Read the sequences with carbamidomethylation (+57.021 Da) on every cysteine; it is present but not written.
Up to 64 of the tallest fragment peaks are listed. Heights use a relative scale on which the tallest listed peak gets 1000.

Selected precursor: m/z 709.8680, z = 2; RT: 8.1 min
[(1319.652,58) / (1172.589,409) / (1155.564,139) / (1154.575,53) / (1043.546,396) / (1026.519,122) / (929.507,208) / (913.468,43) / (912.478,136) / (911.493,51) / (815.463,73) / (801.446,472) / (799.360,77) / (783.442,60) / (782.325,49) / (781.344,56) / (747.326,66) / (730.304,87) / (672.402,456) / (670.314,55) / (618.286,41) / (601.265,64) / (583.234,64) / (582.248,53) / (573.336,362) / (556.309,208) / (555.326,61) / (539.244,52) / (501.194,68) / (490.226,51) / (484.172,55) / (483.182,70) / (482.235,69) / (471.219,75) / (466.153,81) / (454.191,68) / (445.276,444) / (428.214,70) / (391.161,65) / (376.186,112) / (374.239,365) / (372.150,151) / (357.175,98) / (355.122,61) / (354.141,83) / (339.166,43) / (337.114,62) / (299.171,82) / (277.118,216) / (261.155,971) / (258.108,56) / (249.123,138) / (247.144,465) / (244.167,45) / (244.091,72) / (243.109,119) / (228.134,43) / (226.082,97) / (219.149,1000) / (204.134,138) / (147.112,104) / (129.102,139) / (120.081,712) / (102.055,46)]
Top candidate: VFENQEVQAIGGK - very strong
Elemental formula: C62H99N17O21 | Share of listed intensity explained: 90% | Cleavages seen: 12 of 12 | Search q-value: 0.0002 | Measured neutral mass: 1417.721 Da | Order not shown by the fragments: none
Peaks accounted for: y1 = 147.11 | y2 = 204.13 | y3 = 261.16 | y4 = 374.24 | y5 = 445.28 | y6 = 573.34 | y7 = 672.40 | y8 = 801.45 | y9 = 929.51 | y10 = 1043.55 | y11 = 1172.59 | y12 = 1319.65 | b2 = 247.14 | b3 = 376.19 | b4 = 490.23 | b5 = 618.29 | b6 = 747.33 | y1-H2O = 129.10 | y6-NH3 = 556.31 | y8-H2O = 783.44 | y9-H2O = 911.49 | y9-NH3 = 912.48 | y10-NH3 = 1026.52 | y11-H2O = 1154.58 | y11-NH3 = 1155.56 | b5-NH3 = 601.27 | b6-NH3 = 730.30 | a2 = 219.15 | internal EN-H2O = 226.08 | internal VQ = 228.13 | internal NQ = 243.11 | internal EN = 244.09 | internal FE-CO = 249.12 | internal QE = 258.11 | internal FE = 277.12 | internal VQA = 299.17 | internal QEV-H2O = 339.17 | internal ENQ-H2O = 354.14 | internal QEV = 357.18 | internal ENQ = 372.15 | internal FEN = 391.16 | internal EVQA = 428.21 | internal NQEV = 471.22 | internal ENQE = 501.19 | imm E = 102.06 | imm F = 120.08

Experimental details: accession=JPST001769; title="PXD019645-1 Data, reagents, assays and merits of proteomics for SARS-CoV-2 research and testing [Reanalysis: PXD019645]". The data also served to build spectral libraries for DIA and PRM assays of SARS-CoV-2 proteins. Cell line proteomes, likely fractionated for deep coverage and in part stable isotope labelled; LC-MS/MS on Orbitrap Fusion Lumos; reprocessed with MaxQuant. Proteins were proteolysed with trypsin. The spectra were recorded on Orbitrap Fusion Lumos.